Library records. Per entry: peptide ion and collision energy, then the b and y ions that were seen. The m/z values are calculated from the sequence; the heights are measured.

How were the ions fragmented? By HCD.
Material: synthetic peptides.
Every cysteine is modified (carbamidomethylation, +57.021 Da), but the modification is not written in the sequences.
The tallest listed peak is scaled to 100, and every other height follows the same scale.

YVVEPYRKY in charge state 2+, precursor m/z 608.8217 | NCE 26
726.393  100.00 "y5"
954.504  100.00 "y7"
263.139  66.99 "b2"
855.436  52.00 "y6"
477.756  37.99 "y7^2"
362.207  18.99 "b3"
527.290  18.99 "y8^2"
363.700  17.00 "y5^2"
491.250  12.00 "b4"
1053.573  5.00 "y8"
182.081  3.00 "y1"
310.176  3.00 "y2"
428.222  3.00 "y6^2"
629.341  2.00 "y4"
907.467  2.00 "b7"
518.285  1.00 "b8^2"

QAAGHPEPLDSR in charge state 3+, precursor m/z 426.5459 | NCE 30
262.151  100.00 "y2"
587.315  98.00 "y5"
813.410  64.01 "y7"
377.178  37.99 "y3"
294.161  22.00 "y5^2"
490.262  17.00 "y4"
539.767  16.00 "y10^2"
407.209  10.00 "y7^2"
716.357  9.00 "y6"
504.249  7.00 "y9^2"
552.259  6.00 "b11^2"
575.286  6.00 "y11^2"
175.119  5.00 "y1"
475.738  5.00 "y8^2"
200.103  3.00 "b2"
465.220  3.00 "b5"

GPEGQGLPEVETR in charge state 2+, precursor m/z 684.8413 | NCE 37
730.373  100.00 "y6"
900.479  50.00 "y8"
155.081  43.99 "b2"
276.167  35.01 "y2"
284.124  29.00 "b3"
1085.559  29.00 "y10"
504.278  18.99 "y4"
175.119  13.00 "y1"
1214.601  11.00 "y11"
843.457  10.00 "y7"
341.146  8.00 "b4"
1028.537  8.00 "y9"
405.209  7.00 "y3"
469.204  4.00 "b5"
633.320  4.00 "y5"
365.690  3.00 "y6^2"
526.226  2.00 "b6"
639.310  1.00 "b7"

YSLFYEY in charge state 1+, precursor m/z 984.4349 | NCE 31
251.103  100.00 "b2"
364.187  100.00 "b3"
511.255  48.14 "b4"
182.081  22.22 "y1"
474.187  22.22 "y3"

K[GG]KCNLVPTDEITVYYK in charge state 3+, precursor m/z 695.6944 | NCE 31
1228.610  100.00 "y10"
614.808  91.02 "y10^2"
758.398  74.02 "b5"
857.466  64.01 "b6"
379.703  52.00 "b5^2"
673.356  25.00 "y5"
1030.509  23.00 "y8"
1131.557  23.00 "y9"
429.237  22.00 "b6^2"
645.314  21.00 "b4"
473.239  18.01 "y3"
310.176  11.00 "y2"
786.440  11.00 "y6"
572.308  10.00 "y4"
915.482  10.00 "y7"
147.113  8.00 "y1"
323.160  6.00 "b4^2"
371.240  6.00 "b2"
531.271  3.00 "b3"
757.388  3.00 "b12^2"
664.343  2.00 "y11^2"
477.763  1.00 "b7^2"
650.322  1.00 "b10^2"
1327.678  1.00 "y11"

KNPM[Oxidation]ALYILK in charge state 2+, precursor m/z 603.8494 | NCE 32
964.554  100.00 "y8"
482.780  78.29 "y8^2"
147.113  54.35 "y1"
260.197  52.18 "y2"
243.145  47.82 "b2"
834.418  30.44 "b7"
947.502  28.26 "b8"
536.344  19.57 "y4"
720.465  17.40 "y6"
1078.597  17.40 "y9"
671.354  15.22 "b6"
373.281  10.87 "y3"
417.713  8.70 "b7^2"
539.802  8.70 "y9^2"
649.428  8.70 "y5"
867.501  8.70 "y7"
1060.586  8.70 "b9"
336.181  6.52 "b6^2"
558.270  4.35 "b5"
474.255  2.17 "b8^2"

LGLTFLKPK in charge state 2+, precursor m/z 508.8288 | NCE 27
733.461  100.00 "y6"
452.287  64.99 "y8^2"
632.413  64.01 "y5"
423.776  47.00 "y7^2"
244.166  42.99 "y2"
903.566  42.99 "y8"
485.345  29.00 "y4"
171.113  26.00 "b2"
284.197  23.00 "b3"
367.234  22.00 "y6^2"
372.261  22.00 "y3"
846.545  18.99 "y7"
385.245  15.00 "b4"
532.313  12.00 "b5"
147.113  11.00 "y1"
645.397  8.00 "b6"
316.710  2.00 "y5^2"
870.545  2.00 "b8"

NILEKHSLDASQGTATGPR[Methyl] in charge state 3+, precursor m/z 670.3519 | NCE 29
673.363  100.00 "y7"
891.461  89.01 "y17^2"
228.134  39.99 "b2"
515.294  28.00 "y5"
801.421  28.00 "y8"
888.453  27.00 "y9"
444.257  26.00 "y4"
616.341  26.00 "y6"
668.846  21.00 "b12^2"
525.783  20.00 "b9^2"
834.919  18.01 "y16^2"
343.209  17.00 "y3"
1074.517  14.00 "y11"
959.490  13.00 "y10"
706.350  12.00 "y14^2"
770.397  12.00 "y15^2"
604.817  11.00 "b11^2"
1121.595  11.00 "b10"
341.218  10.00 "b3"
697.357  10.00 "b13^2"
561.301  9.00 "b10^2"
1208.627  8.00 "b11"
1274.634  7.00 "y13"
637.820  6.00 "y13^2"
747.881  6.00 "b14^2"
1050.558  6.00 "b9"
783.400  4.00 "b15^2"
468.269  3.00 "b8^2"
470.261  3.00 "b4"
822.447  3.00 "b7"
189.135  2.00 "y1"
411.727  2.00 "b7^2"
935.531  2.00 "b8"
1187.601  2.00 "y12"

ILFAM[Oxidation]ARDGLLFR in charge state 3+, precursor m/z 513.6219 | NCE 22
656.845  100.00 "y11^2"
713.387  17.00 "y12^2"
227.175  16.00 "b2"
583.311  10.00 "y10^2"
547.792  1.00 "y9^2"

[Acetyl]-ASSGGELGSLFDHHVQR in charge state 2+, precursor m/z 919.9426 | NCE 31
676.364  100.00 "y5"
1195.597  85.01 "y10"
539.305  50.98 "y4"
303.178  36.01 "y2"
402.162  36.01 "b5"
1308.681  36.01 "y11"
938.459  35.01 "y7"
402.246  32.01 "y3"
791.391  32.01 "y6"
654.844  31.01 "y11^2"
175.119  30.00 "y1"
531.205  30.00 "b6"
598.302  29.00 "y10^2"
1138.575  23.00 "y9"
345.140  22.00 "b4"
1051.543  22.00 "y8"
776.387  17.00 "y14^2"
819.903  16.00 "y15^2"
863.419  16.00 "y16^2"
201.087  15.00 "b2"
288.119  12.00 "b3"
644.289  11.00 "b7"
701.310  10.00 "b8"
1300.580  8.00 "b13"
1494.745  8.00 "y13"